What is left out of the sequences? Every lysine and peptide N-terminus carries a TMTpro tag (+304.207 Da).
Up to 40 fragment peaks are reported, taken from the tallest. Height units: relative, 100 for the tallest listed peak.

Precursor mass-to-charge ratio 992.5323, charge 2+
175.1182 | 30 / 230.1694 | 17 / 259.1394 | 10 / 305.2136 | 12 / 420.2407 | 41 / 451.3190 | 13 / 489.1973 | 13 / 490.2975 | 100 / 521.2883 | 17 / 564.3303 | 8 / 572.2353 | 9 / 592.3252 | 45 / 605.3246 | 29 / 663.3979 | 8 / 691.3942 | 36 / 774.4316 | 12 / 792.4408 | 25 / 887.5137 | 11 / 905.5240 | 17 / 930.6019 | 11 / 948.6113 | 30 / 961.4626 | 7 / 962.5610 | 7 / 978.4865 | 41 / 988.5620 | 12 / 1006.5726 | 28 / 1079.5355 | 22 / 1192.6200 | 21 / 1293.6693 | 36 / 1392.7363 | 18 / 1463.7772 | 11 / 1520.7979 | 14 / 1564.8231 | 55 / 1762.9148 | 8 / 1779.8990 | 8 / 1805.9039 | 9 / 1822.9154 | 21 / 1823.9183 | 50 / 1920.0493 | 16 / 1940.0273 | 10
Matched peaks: y1 at 175.1182, y2-NH3 at 259.1394, cleaved tag at 305.2136, b1 at 420.2407, int PFED at 489.1973, y4 at 490.2975, b2 at 521.2883, a3 at 564.3303, b3 at 592.3252, y5 at 605.3246, a4 at 663.3979, b4 at 691.3942, b5-H2O at 774.4316, b5 at 792.4408, b6-H2O at 887.5137, b6 at 905.5240, y8-NH3 at 961.4626, y8 at 978.4865, b7-H2O at 988.5620, b7 at 1006.5726, y9 at 1079.5355, y10 at 1192.6200, y11 at 1293.6693, y12 at 1392.7363, y13 at 1463.7772, y14 at 1564.8231
Plausible peptides:
1) DTAVTLTPFEDTLTR, probability 99%
PTMs: only the fixed ones | Monoisotopic mass: 1983.0485 Da | Precursor error: +0.8 ppm | Matched intensity: 75% | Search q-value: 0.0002 | Source protein: Trimeric intracellular cation channel type B (Tmem38b, Q9DAV9) | Protein's organism: Mus musculus | Order not shown by the fragments: P8-E10, T12-T14

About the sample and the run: This sample is of Mus musculus origin. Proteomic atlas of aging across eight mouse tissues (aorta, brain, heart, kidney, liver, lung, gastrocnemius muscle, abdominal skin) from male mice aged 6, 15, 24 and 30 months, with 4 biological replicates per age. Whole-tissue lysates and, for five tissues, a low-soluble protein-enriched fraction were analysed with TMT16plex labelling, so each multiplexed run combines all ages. Sample details: strain: C57BL/6J; genotype: wild type; mixed in run: ages 6, 15, 24 and 30 months. The digesting enzyme was trypsin. Recorded on Orbitrap Fusion Lumos.